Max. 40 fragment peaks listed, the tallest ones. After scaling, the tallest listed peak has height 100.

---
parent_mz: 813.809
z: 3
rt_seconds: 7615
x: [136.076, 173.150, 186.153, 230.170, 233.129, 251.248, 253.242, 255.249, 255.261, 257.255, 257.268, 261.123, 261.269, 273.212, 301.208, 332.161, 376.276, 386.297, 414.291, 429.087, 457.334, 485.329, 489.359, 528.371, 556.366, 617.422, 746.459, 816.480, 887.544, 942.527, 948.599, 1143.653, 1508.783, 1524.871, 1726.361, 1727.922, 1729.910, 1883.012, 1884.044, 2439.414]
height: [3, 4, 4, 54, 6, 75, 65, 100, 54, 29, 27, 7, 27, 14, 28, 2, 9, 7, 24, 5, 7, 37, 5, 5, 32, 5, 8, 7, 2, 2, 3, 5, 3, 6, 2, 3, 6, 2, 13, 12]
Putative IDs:
  (+229.16)-ALAAPYVEEYK(+229.16)EQLK(+229.16) - 99%
Mods: a TMT 6/10/11-plex tag on the N-terminus, a TMT 6/10/11-plex tag on K11 and a TMT 6/10/11-plex tag on K15; Formula: C105[13C]12H186N21[15N]3O31; Explained intensity: 40%; Observed mass: 2438.405 Da; Order not shown by the fragments: P5-Y6, E8-K11
Interpreted peaks: imm(Y) 136.076, whole tag 230.170, a1+ 273.212, b1+ 301.208, int(APY) 332.161, y1+ 376.276, a2+ 386.297, b2+ 414.291, a3+ 457.334, b3+ 485.329, y2+ 489.359, a4+ 528.371, b4+ 556.366, y3+ 617.422, y4+ 746.459, b6+ 816.480, y11++ 942.527, y8+ 1524.871, y11+ 1884.044, precursor+ 2439.414

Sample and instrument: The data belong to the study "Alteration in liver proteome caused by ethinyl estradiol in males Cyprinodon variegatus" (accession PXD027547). Sample origin: Cyprinodon variegatus. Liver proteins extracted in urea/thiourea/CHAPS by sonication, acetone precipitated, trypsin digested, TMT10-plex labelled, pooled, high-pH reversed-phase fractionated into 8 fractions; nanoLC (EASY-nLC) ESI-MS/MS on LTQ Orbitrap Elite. Experimental condition: run type: fraction series; material: liver; sex: male; TMT mix: 5 ethinyl estradiol 100 ng/L pools and 5 solvent control (DMSO) pools; time: 7 days exposure. The digest was prepared with trypsin. Instrument: LTQ Orbitrap Elite.